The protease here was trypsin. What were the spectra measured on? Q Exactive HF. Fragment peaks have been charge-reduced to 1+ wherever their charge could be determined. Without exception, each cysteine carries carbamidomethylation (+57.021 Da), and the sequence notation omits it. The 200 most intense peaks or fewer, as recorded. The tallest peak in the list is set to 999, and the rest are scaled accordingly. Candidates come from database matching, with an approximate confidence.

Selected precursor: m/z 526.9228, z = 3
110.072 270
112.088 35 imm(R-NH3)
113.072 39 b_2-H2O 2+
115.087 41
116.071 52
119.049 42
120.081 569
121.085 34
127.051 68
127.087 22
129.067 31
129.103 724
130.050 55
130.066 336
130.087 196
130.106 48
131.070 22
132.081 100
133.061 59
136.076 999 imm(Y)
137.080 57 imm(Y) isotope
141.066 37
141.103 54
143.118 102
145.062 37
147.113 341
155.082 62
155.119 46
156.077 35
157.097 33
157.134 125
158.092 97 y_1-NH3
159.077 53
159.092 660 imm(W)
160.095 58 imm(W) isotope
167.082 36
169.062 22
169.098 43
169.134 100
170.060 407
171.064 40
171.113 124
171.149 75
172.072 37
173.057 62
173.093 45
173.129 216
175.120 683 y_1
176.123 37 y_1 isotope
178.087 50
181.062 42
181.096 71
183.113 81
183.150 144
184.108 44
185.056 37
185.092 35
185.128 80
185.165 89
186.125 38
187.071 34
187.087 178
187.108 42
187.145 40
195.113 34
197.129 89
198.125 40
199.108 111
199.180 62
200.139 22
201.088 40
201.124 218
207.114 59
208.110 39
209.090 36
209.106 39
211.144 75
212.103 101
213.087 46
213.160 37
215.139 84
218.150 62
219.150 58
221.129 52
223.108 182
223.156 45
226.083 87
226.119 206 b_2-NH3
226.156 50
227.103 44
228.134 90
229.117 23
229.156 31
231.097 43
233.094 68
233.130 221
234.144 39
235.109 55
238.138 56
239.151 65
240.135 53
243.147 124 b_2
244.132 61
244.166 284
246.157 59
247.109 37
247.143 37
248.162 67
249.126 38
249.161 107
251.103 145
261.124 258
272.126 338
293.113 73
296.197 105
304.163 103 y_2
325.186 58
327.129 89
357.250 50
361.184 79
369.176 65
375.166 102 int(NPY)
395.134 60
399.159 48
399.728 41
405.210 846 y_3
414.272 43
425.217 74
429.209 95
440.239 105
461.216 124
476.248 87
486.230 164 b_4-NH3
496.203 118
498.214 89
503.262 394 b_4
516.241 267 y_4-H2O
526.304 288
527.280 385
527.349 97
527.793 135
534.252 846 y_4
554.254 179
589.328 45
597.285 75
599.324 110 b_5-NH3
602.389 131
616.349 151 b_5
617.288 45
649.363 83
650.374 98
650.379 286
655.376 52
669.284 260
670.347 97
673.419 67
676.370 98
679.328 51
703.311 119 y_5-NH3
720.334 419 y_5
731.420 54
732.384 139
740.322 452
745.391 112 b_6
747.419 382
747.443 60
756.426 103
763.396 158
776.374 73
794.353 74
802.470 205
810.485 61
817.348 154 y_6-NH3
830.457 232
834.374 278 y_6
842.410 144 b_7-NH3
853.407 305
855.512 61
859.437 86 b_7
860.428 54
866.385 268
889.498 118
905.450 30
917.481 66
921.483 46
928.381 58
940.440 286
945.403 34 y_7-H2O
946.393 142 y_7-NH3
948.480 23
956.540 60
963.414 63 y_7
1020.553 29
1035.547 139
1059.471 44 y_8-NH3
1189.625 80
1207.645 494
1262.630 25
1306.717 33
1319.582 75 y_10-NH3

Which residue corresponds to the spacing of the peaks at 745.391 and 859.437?
Peak-to-peak difference 114.046; matches asparagine (N), residue mass 114.043.

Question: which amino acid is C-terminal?
Arginine, R.

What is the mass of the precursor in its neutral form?
1577.747 Da = 3 × (m/z − 1.00728).

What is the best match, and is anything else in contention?
KNPYIENWETER
Reliability: very strong, 99%